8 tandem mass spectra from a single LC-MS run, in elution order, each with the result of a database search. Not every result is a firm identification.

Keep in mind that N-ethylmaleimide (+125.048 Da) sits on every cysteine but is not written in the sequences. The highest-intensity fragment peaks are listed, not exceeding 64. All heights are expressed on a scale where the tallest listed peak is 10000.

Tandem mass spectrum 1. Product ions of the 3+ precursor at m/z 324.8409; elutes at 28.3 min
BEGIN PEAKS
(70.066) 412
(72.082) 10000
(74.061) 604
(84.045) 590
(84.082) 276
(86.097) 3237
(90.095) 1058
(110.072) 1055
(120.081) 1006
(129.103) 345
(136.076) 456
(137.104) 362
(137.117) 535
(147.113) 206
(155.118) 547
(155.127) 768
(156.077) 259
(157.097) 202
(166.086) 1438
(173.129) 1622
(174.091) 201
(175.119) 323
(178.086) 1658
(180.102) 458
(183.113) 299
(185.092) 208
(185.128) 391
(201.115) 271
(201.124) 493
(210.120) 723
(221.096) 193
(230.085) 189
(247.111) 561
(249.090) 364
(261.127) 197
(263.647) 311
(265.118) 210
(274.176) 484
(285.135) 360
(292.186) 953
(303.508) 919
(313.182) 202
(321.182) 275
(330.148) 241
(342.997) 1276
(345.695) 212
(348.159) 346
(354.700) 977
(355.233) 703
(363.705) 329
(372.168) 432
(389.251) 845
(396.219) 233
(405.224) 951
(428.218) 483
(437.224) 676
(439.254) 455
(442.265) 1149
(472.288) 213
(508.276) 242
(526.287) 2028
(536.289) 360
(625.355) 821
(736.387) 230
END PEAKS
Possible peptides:
  VM(+15.99)TVSFHK(+8.01): almost certain, 99%
PTMs: oxidation on M2 and a heavy SILAC label on K8; Precursor error: +1.9 ppm; Neutral mass: 971.501 Da; Order taken from the database: none
Fragment assignments: 72.082 Imm-V, 74.061 Imm-T, 110.072 Imm-H, 120.081 Imm-F, 137.117 y1-H2O+, 155.127 y1+, 173.129 int TV-CO, 183.113 b2-CH4SO+, 201.124 int TV, 221.096 int M(+15.99)T-CO, 247.111 b2+, 249.090 int M(+15.99)T, 263.647 y4++, 274.176 y2-H2O+, 285.135 int FH, 292.186 y2+, 303.508 precursor-CH4SO+++, 313.182 y5++, 330.148 b3-H2O+, 348.159 b3+, 354.700 y6-H2O++, 363.705 y6++, 372.168 int SFH, 405.224 y7-CH4SO++, 428.218 y7-H2O++, 437.224 y7++, 439.254 y3+, 508.276 y4-H2O+, 526.287 y4+, 625.355 y5+

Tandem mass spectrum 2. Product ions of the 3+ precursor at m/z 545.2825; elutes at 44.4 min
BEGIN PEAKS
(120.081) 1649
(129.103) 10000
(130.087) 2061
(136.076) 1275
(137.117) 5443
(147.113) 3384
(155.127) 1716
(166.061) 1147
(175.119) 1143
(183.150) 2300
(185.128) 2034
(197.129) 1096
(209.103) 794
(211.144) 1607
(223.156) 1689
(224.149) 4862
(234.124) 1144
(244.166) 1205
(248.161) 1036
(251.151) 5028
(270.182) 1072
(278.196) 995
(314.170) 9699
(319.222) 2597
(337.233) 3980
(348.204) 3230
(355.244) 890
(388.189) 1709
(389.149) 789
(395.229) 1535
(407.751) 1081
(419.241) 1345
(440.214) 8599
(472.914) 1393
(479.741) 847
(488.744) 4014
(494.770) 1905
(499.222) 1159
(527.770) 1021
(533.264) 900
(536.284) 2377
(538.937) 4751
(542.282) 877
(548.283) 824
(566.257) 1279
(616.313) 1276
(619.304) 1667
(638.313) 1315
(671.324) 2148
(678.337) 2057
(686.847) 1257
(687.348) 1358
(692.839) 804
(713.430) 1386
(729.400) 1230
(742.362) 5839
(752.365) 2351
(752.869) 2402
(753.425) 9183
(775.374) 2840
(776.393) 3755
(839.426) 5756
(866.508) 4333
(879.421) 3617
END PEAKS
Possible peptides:
  KMQEVLQHQDFTK picked at isotope +2: almost certain, 99%
PTMs: none; Neutral mass: 1632.826 Da (M+2 peak); Order taken from the database: Q3-V5, Q9-D10
Fragment assignments: 120.081 Imm-F, 129.103 y1-H2O+, 130.087 y1-NH3+, 147.113 y1+, 248.161 y2+, 388.189 y6++, 395.229 y3+, 538.937 precursor-NH3+++, 616.313 b5+, 619.304 b10++, 638.313 y5+, 678.337 y11-NH3++, 686.847 y11++, 687.348 y11++ iso1, 692.839 b11++, 729.400 b6+, 752.365 y12++, 752.869 y12++ iso1, 775.374 y6+

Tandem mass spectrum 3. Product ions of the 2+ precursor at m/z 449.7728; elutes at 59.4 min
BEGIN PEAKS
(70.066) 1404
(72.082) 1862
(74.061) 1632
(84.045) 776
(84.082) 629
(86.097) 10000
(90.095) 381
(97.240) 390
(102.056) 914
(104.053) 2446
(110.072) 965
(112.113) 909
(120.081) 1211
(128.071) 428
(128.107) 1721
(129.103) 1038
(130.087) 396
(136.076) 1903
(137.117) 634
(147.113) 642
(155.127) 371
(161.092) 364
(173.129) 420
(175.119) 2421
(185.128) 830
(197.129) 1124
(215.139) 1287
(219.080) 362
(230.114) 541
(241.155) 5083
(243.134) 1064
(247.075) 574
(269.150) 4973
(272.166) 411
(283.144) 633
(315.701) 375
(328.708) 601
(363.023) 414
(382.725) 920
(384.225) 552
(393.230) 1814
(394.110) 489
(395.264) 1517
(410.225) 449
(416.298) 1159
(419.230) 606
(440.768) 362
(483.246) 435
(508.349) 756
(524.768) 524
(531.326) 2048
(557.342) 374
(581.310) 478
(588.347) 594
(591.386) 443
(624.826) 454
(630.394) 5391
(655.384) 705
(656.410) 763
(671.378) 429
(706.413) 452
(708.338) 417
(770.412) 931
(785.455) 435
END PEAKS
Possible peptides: unidentified
Neutral mass: 897.531 Da

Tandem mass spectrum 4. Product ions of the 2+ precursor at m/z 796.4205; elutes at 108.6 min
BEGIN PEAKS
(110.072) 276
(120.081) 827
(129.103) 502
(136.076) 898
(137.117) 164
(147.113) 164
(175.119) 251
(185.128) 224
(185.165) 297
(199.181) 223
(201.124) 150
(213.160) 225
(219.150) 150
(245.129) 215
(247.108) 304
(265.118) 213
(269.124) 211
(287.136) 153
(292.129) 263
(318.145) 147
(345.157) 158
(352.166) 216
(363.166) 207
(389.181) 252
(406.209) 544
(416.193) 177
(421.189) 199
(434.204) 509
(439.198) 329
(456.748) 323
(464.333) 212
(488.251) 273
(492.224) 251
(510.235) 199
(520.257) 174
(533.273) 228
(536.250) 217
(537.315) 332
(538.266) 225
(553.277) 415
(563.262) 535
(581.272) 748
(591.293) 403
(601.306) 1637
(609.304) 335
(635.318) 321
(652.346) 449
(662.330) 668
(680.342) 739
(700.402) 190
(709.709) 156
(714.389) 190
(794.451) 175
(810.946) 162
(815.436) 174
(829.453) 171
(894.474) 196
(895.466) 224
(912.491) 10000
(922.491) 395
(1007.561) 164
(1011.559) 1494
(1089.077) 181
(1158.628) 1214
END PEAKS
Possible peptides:
  AASGFFVPTLPSNQR: almost certain, 99%
PTMs: none; Precursor error: +6.9 ppm; Neutral mass: 1590.826 Da; Order taken from the database: A1-G4, P11-Q14
Fragment assignments: 120.081 Imm-F, 175.119 y1+, 269.124 b4-H2O+, 287.136 b4+, 292.129 int SGF, 352.166 int GFF, 363.166 int ASGF, 406.209 a5+, 416.193 b5-H2O+, 434.204 b5+, 439.198 int SGFF, 456.748 y8++, 553.277 a6+, 563.262 b6-H2O+, 581.272 b6+, 601.306 y5+, 652.346 a7+, 662.330 b7-H2O+, 680.342 b7+, 714.389 y6+, 815.436 y7+, 894.474 y8-H2O+, 895.466 y8-NH3+, 912.491 y8+, 1011.559 y9+, 1158.628 y10+

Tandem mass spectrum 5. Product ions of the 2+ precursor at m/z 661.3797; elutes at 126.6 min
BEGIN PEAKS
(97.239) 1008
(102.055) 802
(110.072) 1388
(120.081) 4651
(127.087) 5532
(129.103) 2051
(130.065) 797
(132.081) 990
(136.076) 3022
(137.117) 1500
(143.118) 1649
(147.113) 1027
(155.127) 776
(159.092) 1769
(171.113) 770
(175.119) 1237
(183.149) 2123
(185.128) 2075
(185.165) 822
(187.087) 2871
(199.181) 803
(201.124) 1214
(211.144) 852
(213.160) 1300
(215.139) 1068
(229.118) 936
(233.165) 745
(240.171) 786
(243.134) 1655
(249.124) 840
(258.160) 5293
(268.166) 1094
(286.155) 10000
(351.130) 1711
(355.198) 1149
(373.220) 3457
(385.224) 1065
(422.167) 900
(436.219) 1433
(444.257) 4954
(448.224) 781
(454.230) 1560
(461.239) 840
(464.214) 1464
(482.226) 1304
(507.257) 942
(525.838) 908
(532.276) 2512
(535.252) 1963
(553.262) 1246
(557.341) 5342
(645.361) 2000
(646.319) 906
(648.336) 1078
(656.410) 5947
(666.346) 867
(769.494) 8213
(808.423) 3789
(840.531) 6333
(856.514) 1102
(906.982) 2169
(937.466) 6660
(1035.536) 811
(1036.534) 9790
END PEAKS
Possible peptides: unassigned
Neutral mass: 1320.745 Da

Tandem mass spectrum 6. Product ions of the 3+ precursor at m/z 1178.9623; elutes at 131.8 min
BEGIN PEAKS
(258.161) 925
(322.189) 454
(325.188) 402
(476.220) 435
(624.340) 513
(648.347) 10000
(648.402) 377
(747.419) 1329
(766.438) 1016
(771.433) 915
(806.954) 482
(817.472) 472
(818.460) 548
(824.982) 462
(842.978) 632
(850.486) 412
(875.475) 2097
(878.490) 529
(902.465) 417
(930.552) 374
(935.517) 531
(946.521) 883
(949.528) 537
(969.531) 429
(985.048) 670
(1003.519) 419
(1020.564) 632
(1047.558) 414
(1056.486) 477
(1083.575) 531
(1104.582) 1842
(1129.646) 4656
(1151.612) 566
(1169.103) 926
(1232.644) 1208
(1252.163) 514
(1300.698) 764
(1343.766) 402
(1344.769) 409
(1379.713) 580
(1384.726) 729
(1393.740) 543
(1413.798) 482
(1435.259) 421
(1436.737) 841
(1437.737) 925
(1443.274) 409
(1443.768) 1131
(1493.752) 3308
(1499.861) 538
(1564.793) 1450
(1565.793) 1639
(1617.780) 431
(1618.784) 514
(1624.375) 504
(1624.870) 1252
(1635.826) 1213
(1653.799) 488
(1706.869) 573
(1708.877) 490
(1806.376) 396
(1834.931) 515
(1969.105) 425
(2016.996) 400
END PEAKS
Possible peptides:
  WVPQVRPPAAIQGVQAGAAAAGGFQGTAGAVPTQFR picked at isotope +2: almost certain, 99%
PTMs: none; Neutral mass: 3533.865 Da (M+2 peak); Order taken from the database: W1-V2, P3-R6, P7-Q12, G13-V14, Q15-A16, P32-Q34, F35-R36
Fragment assignments: 258.161 a2+, 322.189 y2+, 325.188 int VPQ, 648.347 y5+, 747.419 y6+, 766.438 b6+, 818.460 y7+, 875.475 y8+, 878.490 b17++, 946.521 y9+, 949.528 b19++, 985.048 b20++, 1020.564 b21++, 1047.558 y10+, 1104.582 y11+, 1232.644 y12+, 1343.766 b12+, 1344.769 b12+ iso1, 1379.713 y13+, 1384.726 b30-H2O++, 1393.740 b30++, 1436.737 y14+, 1437.737 y14+ iso1, 1443.274 b31++, 1443.768 b31++ iso1, 1493.752 y15+, 1499.861 b14+, 1564.793 y16+, 1565.793 y16+ iso1, 1618.784 y17-NH3+, 1624.375 y34++, 1624.870 y34++ iso1, 1635.826 y17+, 1706.869 y18+, 1834.931 y20+, 1969.105 b20+, 2016.996 y22-NH3+

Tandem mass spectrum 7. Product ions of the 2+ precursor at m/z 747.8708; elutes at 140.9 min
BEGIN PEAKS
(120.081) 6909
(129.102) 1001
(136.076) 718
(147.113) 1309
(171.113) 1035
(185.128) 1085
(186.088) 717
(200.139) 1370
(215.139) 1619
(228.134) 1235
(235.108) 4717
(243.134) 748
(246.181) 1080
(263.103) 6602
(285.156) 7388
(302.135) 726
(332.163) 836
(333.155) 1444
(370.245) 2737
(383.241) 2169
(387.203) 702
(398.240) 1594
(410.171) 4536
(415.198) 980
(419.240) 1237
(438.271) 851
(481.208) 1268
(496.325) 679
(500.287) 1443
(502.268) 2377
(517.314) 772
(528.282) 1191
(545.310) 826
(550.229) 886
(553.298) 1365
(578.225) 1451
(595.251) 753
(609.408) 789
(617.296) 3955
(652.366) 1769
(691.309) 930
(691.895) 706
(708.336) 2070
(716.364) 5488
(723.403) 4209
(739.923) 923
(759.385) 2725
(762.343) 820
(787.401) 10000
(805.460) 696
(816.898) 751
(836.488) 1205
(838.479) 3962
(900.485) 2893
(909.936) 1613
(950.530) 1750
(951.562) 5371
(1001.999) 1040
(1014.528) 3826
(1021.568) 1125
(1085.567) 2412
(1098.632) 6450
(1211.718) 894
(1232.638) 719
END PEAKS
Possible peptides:
  DFFANLAVDAVM(+15.99)R(+10.01): almost certain, 99%
PTMs: oxidation on M12 and a heavy SILAC label on R13; Precursor error: +3.9 ppm; Neutral mass: 1493.727 Da; Order taken from the database: D1-F2, A10-V11
Fragment assignments: 120.081 Imm-F, 171.113 int AV, 185.128 y1+, 186.088 int AN, 200.139 int NL-CO, 228.134 int NL, 235.108 a2+, 263.103 b2+, 332.163 y2+, 333.155 int FAN, 398.240 int NLAV, 410.171 b3+, 438.271 y4-CH4SO+, 481.208 b4+, 502.268 y4+, 553.298 y5-CH4SO+, 578.225 b5-NH3+, 595.251 b5+, 617.296 y5+, 652.366 y6-CH4SO+, 691.309 b6-NH3+, 708.336 b6+, 716.364 y6+, 723.403 y7-CH4SO+, 762.343 b7-NH3+, 787.401 y7+, 836.488 y8-CH4SO+, 900.485 y8+, 950.530 y9-CH4SO+, 1014.528 y9+, 1021.568 y10-CH4SO+, 1085.567 y10+, 1232.638 y11+

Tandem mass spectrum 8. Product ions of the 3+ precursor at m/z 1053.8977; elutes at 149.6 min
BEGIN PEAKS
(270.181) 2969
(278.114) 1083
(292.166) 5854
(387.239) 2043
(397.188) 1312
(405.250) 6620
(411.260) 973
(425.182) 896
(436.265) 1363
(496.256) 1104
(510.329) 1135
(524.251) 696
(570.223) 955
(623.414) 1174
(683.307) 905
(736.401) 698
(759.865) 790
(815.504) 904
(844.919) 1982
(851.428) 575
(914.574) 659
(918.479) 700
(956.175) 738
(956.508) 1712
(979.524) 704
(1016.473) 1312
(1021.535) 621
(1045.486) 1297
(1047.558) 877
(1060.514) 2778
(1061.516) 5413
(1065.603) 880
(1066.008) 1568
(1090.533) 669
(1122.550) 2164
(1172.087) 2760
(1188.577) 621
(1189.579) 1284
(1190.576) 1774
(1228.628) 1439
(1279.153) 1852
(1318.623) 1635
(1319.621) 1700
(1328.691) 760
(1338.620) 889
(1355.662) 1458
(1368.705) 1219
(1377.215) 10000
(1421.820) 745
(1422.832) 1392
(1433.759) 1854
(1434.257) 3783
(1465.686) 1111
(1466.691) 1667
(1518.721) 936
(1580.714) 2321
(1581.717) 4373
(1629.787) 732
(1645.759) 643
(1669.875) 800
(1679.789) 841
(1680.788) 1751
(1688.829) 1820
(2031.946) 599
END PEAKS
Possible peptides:
  YKLPVTIVIVNNN(+0.98)GIYGGFDKDTFEAIR picked at isotope +2: more likely than not, 80%
  YKLPVTIVIVN(+0.98)NNGIYGGFDKDTFEAIR picked at isotope +2: less likely, 5%
Neutral mass: 3158.671 Da (M+2 peak)
Fragment assignments for the leading candidate: 278.114 int YGG, 292.166 b2+, 387.239 b3-H2O+, 405.250 b3+, 411.260 int LPVT, 425.182 int YGGF, 510.329 int PVTIV, 623.414 int PVTIVI, 736.401 y6+, 759.865 y13++, 815.504 b7+, 844.919 y15++, 851.428 y7+, 914.574 b8+, 918.479 y25+++, 956.175 y26+++, 956.508 y26+++ iso1, 979.524 y8+, 1016.473 y18++, 1047.558 precursor-NH3+++, 1066.008 y19++, 1122.550 y20++, 1172.087 y21++, 1228.628 y22++, 1279.153 y23++, 1328.691 y24++, 1355.662 y12+, 1368.705 y25-NH3++, 1377.215 y25++, 1433.759 y26++, 1434.257 y26++ iso1, 1518.721 y13+, 1688.829 y15+, 2031.946 y18+

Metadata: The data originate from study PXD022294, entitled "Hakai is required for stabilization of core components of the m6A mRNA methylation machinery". The sample comes from Drosophila melanogaster. Experimental condition: strain: S2R+; material: cells; silac mix: Hakai knockdown (heavy) vs lacZ control knockdown (light), forward. Proteins were proteolysed with trypsin. Fragmentation was carried out by HCD, with Q Exactive Plus as the instrument.